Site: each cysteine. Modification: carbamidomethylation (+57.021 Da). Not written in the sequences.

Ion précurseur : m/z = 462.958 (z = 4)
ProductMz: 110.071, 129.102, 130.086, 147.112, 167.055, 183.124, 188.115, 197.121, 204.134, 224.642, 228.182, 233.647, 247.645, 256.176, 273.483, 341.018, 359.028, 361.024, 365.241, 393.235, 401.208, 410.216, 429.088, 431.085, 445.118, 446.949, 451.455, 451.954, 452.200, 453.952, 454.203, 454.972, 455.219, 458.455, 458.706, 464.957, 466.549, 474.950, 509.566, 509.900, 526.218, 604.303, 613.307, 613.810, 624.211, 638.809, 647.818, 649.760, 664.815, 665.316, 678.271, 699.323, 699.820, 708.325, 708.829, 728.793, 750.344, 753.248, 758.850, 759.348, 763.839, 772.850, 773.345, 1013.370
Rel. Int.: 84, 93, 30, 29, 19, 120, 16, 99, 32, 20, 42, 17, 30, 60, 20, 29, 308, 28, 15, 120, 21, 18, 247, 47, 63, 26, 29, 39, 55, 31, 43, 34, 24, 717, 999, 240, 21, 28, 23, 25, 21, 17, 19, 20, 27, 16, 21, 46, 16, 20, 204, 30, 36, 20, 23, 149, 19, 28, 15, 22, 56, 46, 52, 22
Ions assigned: y4 = 624.21 | y5 = 753.25 | y7 = 1013.37 | y9^2 = 649.76 | y10^2 = 678.27 | y11^2 = 728.79 | b2 = 256.18 | b3 = 393.24 | b3^2 = 197.12 | b4^2 = 247.65 | b10^2 = 613.31 | b3-H2O^2 = 188.12 | b7-NH3^2 = 410.22 | b10-H2O^2 = 604.30 | a2 = 228.18 | a3 = 365.24 | precursor-H2O^4 = 458.46 | precursor-NH3^4 = 458.71 | imm. H = 110.07 | b10^2 isotope = 613.81
Top candidate: RVHTGERPYECREC - 90%
Mods: only the fixed ones; Chemical formula: C74H117N27O25S2; Monoisotopic mass: 1847.8155 Da; Precursor neutral mass: 1847.803 Da; Order not shown by the fragments: R1-V2, E6-R7, P8-Y9, C11-C14

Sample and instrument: The sample is from Homo sapiens. Fragmentation type: HCD.